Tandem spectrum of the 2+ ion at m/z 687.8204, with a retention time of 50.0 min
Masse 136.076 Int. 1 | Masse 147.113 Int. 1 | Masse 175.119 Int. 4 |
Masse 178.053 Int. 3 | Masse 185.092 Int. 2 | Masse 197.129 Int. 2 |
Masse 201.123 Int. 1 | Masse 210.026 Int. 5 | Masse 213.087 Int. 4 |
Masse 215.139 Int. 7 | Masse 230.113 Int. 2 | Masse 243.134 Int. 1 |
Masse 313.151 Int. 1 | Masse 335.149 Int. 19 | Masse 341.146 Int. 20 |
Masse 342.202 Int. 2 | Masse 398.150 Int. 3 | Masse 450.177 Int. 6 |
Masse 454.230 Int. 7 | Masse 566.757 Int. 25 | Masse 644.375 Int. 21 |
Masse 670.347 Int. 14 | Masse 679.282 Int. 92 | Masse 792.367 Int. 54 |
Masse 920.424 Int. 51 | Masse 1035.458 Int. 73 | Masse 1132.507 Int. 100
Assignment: ELPDQITQDC(+57.02)R
Est. probability: 99%
Close rivals: none
PTMs: carbamidomethylation on C10
Molecular formula: C55H91N17O22S
Theoretical neutral mass: 1373.6245 Da
Precursor mass error: +1.2 ppm
Bond coverage: 8 of 10
Protein: Stabilin-1 (STAB1, Q9NY15)
Observed mass: 1373.626 Da
Stretches of unproven order: E1-L2, T7-Q8
Fragment ions: 175.12 y1 | 185.09 int PD-CO | 213.09 int PD | 215.14 a2 | 230.11 int TQ | 243.13 b2 | 335.15 y2 | 341.15 int PDQ | 450.18 y3 | 454.23 int LPDQ | 566.76 y9(2+) | 679.28 y5 | 792.37 y6 | 920.42 y7 | 1035.46 y8 | 1132.51 y9

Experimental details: The biological material was derived from Homo sapiens. Protease for the digest: trypsin. For these measurements the instrument was Q Exactive.